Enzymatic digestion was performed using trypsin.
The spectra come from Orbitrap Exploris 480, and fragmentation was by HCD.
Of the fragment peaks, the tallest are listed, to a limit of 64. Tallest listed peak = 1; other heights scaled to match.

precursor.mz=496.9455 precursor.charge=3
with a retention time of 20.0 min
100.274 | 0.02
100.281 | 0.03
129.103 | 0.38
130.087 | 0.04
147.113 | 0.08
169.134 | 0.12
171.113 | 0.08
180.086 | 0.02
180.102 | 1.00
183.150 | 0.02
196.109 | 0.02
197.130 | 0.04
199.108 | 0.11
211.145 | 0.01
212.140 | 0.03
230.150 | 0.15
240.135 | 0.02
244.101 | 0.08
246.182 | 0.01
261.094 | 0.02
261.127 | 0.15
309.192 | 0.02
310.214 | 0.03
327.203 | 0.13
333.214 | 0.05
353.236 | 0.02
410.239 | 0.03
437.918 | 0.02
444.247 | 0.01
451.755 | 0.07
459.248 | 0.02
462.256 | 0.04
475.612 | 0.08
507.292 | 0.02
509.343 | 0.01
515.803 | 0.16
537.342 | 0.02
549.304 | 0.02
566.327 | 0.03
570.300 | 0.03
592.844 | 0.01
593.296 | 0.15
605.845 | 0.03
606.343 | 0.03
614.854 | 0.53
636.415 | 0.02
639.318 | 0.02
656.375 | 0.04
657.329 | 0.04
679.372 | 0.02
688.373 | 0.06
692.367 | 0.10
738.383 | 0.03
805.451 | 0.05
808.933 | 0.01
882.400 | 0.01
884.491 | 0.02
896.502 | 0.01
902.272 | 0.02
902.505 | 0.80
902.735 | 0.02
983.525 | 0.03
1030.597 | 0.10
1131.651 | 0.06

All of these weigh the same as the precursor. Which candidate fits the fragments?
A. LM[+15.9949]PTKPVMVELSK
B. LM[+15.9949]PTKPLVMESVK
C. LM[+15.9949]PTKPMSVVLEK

Candidate B: LM[+15.9949]PTKPLVMESVK.

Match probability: 0.99
Identified fragments:
y1-H2O 129.103
y1-NH3 130.087
y1 147.113
internal PT-CO 171.113
internal PL-CO 183.150
b2-CH4SO 197.130
internal PT 199.108
internal PL 211.145
internal TK-H2O 212.140
internal TK 230.150
y2 246.182
b2 261.127
internal PTK-H2O 309.192
internal PLV 310.214
internal PTK 327.203
y3 333.214
y11^3+ 410.239
y4-H2O 444.247
y8^2+ 451.755
y12^3+ 459.248
y4 462.256
precursor-CH4SO^3+ 475.612
y9-NH3^2+ 507.292
y9^2+ 515.803
internal PTKPL 537.342
y10^2+ 566.327
b5-NH3 570.300
y5 593.296
y11-H2O^2+ 605.845
y11-NH3^2+ 606.343
y11^2+ 614.854
y12-CH4SO^2+ 656.375
internal PLVMES 657.329
y12-H2O^2+ 679.372
y12^2+ 688.373
y6 692.367
y7 805.451
y8-H2O 884.491
y8 902.505
y9 1030.597
y10 1131.651